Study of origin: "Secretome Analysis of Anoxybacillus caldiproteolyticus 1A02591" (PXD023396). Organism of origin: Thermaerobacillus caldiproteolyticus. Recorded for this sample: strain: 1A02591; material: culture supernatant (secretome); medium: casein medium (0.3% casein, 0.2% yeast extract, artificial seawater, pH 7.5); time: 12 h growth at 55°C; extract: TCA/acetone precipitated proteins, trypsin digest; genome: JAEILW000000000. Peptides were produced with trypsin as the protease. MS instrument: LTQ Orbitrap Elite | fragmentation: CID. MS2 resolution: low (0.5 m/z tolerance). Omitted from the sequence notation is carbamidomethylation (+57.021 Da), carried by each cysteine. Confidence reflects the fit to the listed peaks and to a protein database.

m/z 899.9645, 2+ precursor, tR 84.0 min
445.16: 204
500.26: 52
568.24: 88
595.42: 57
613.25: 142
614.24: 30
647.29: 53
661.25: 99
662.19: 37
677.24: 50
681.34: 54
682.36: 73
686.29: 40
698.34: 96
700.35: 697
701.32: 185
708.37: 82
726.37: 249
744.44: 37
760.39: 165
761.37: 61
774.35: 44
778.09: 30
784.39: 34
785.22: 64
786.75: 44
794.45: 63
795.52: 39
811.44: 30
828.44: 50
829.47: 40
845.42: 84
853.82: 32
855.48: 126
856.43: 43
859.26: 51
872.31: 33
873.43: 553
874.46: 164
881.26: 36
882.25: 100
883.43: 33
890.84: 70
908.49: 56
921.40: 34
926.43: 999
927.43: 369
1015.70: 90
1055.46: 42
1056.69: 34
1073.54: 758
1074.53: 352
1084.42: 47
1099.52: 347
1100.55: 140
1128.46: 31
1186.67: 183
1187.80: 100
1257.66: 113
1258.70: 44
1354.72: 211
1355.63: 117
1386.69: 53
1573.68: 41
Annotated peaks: 445.16 = y5; 595.42 = b6-H2O; 613.25 = b6; 614.24 = b6 iso1; 682.36 = y8-H2O; 698.34 = a7; 700.35 = y8; 701.32 = y8 iso1; 708.37 = b7-H2O; 726.37 = b7; 811.44 = y9-H2O; 845.42 = a8; 855.48 = b8-H2O; 873.43 = b8; 874.46 = b8 iso1; 908.49 = y10-H2O; 926.43 = y10; 927.43 = y10 iso1; 1055.46 = y11-H2O; 1073.54 = y11; 1074.53 = y11 iso1; 1099.52 = b10; 1100.55 = b10 iso1; 1186.67 = y12; 1187.80 = y12 iso1; 1257.66 = y13; 1258.70 = y13 iso1; 1354.72 = b13; 1355.63 = b13 iso1; 1386.69 = y14
Leading candidate: LIGEEALFPEPGTPSKGG (0.99)
Mods: none | Explained intensity: 79% | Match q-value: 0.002 | Source protein: Gamma-glutamyltranspeptidase/glutathione hydrolase (HNR31_001270, A0A7V9Z5W5) | Organism: Thermaerobacillus caldiproteolyticus | Measured neutral mass: 1797.914 Da | Cleavage: one end was not made by the enzyme | Order not shown by the fragments: L1-E4, P9-E10, P11-T13, P14-G18